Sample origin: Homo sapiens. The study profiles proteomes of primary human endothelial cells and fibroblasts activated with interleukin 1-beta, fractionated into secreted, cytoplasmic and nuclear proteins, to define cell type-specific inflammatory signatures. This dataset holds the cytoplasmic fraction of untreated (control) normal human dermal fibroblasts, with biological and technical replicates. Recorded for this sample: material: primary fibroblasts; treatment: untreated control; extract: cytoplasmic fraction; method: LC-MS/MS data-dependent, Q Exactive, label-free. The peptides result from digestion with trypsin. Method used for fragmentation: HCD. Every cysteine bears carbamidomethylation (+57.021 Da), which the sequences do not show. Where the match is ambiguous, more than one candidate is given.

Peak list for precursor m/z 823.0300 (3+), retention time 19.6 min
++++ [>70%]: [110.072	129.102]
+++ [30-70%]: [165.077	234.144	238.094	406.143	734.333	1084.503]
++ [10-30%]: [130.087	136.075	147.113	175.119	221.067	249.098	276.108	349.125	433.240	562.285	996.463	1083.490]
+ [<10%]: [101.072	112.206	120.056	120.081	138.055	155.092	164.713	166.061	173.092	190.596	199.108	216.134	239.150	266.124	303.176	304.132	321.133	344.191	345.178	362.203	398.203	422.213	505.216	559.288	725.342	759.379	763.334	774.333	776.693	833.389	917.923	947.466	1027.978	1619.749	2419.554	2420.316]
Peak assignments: 101.072 imm Q, 110.072 imm H, 129.102 y1-H2O, 130.087 y1-NH3, 136.075 imm Y, 147.113 y1, 173.092 y3-NH3 2+, 216.134 y2-H2O, 234.144 y2, 249.098 b2-NH3, 266.124 b2, 344.191 y3-H2O, 345.178 y3-NH3, 362.203 y3, 422.213 b4, 433.240 y4, 562.285 y5, 734.333 y7, 833.389 y8, 996.463 y9
Top candidate: HQGVMVGMGQK[+43.0058]DCYVGDEAQSK - fair, 70%; alternatively [+43.0058]-HQGVMVGMGQKDCYVGDEAQSK - speculative, 15%